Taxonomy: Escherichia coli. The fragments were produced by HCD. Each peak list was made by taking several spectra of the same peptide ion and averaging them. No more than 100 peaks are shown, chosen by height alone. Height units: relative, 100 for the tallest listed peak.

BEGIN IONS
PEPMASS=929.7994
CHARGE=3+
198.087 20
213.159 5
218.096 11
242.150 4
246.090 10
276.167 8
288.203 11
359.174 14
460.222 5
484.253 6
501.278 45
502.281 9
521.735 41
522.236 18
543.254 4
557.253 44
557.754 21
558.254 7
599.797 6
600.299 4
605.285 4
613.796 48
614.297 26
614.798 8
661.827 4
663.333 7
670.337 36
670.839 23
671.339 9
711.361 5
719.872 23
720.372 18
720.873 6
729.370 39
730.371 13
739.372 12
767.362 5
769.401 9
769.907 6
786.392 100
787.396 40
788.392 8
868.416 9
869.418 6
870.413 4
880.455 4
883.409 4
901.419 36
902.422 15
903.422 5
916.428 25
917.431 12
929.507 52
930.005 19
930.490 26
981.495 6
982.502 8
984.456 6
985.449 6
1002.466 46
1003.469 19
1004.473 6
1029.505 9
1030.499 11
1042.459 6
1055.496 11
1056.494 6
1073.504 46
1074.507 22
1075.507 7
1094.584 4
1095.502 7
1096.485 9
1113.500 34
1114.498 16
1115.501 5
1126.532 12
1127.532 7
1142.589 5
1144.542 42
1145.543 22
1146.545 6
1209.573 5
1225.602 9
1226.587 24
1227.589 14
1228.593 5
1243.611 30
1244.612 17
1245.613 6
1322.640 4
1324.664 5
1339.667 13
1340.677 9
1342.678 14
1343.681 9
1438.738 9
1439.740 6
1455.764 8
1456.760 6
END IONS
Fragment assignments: 276.167 y2; 501.278 y4; 729.370 y6; 786.392 y7; 901.419 y8; 1002.466 y9; 1073.504 y10; 1144.542 y11; 1243.611 y12; 1342.678 y13; 1455.764 y14; 246.090 b2; 359.174 b3; 460.222 b4; 484.253 y4-NH3; 711.361 y6-H2O; 883.409 y8-H2O; 984.456 y9-H2O; 1055.496 y10-H2O; 1126.532 y11-H2O; 1225.602 y12-H2O; 1226.587 y12-NH3; 613.796 y12-NH3 2+; 1324.664 y13-H2O; 663.333 y13-NH3 2+; 1438.738 y14-NH3; 719.872 y14-NH3 2+; 870.413 b9-CH4SO; 985.449 b10-CH4SO; 1042.459 b11-CH4SO; 218.096 a2; 213.159 int. LV; 242.150 int. VAA; 502.281 y4 M+1; 614.297 y12-NH3 2+ M+1; 614.798 y12-NH3 2+ M+2; 720.372 y14-NH3 2+ M+1; 720.873 y14-NH3 2+ M+2; 730.371 y6 M+1; 787.396 y7 M+1; 788.392 y7 M+2; 902.422 y8 M+1; 903.422 y8 M+2; 1003.469 y9 M+1; 1004.473 y9 M+2; 1056.494 y10-H2O M+1; 1074.507 y10 M+1; 1075.507 y10 M+2; 1127.532 y11-H2O M+1; 1145.543 y11 M+1; 1146.545 y11 M+2; 1227.589 y12-NH3 M+1; 1228.593 y12-NH3 M+2; 1244.612 y12 M+1; 1245.613 y12 M+2; 1343.681 y13 M+1; 1439.740 y14-NH3 M+1; 1456.760 y14 M+1
Proposed peptide: NMITGAAQM[Oxidation]DGA[Trimethyl]ILVVAATDGPMPQTR
P(correct): 99%
PTMs: oxidation on M9 and trimethylation on A12
Elemental formula: C117H199N33O39S3
Calculated mass: 2786.3765 Da
Matched intensity: 62%
Cleavages seen: 14 of 26
Residues whose order the peaks leave open: N1-M2, G5-I13, P22-M23, P24-Q25, T26-R27